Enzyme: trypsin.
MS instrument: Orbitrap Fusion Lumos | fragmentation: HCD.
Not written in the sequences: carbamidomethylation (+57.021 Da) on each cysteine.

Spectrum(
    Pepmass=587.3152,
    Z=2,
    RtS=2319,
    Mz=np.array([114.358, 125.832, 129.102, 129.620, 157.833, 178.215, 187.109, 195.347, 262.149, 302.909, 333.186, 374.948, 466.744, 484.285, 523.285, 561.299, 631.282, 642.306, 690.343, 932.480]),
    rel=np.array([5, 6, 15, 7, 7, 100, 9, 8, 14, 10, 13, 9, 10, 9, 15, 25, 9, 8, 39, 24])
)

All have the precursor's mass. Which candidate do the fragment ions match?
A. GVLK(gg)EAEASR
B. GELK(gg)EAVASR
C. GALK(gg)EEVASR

(C)
Totals of matched b and y ions: 2 for A, 2 for B and 8 for C.

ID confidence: 0.99
Peak labels: y2 262.149; y3 333.186; y5 561.299; y6 690.343; y7 932.480; y7 2+ 466.744; y8 2+ 523.285; b4 484.285